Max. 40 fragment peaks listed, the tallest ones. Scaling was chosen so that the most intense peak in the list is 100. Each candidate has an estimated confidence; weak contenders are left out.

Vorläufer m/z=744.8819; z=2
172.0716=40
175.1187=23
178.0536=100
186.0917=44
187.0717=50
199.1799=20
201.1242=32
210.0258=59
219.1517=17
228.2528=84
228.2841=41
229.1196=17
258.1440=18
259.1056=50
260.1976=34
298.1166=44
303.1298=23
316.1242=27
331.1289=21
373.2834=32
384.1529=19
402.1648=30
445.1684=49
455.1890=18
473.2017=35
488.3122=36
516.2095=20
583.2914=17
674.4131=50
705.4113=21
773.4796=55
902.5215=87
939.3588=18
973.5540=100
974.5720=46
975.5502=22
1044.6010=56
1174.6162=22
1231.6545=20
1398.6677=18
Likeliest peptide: [Carbamyl]-AGSGEAAEVSVDLLK
P(correct): 90%
Other candidates: none found
Formula: C62H105N17O25
Precursor mass error: +1.7 ppm
Backbone bonds with an ion: 11 of 14
Observed mass: 1487.749 Da
Residues the ladder does not order: A1-G2, S10-V11, L14-K15
Assigned peaks:
m/z 172.0716: b2
m/z 187.0717: int GE
m/z 201.1242: int EV-CO
m/z 229.1196: int EV
m/z 259.1056: b3
m/z 260.1976: y2
m/z 298.1166: b4-H2O
m/z 316.1242: b4
m/z 331.1289: int GSGE
m/z 373.2834: y3
m/z 445.1684: b5
m/z 488.3122: y4
m/z 516.2095: b6
m/z 674.4131: y6
m/z 773.4796: y7
m/z 902.5215: y8
m/z 973.5540: y9
m/z 1044.6010: y10

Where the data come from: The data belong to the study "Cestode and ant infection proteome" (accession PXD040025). Species of origin: Temnothorax nylanderi. Protein cleavage by trypsin. Note that the data were acquired on Q Exactive HF with HCD fragmentation.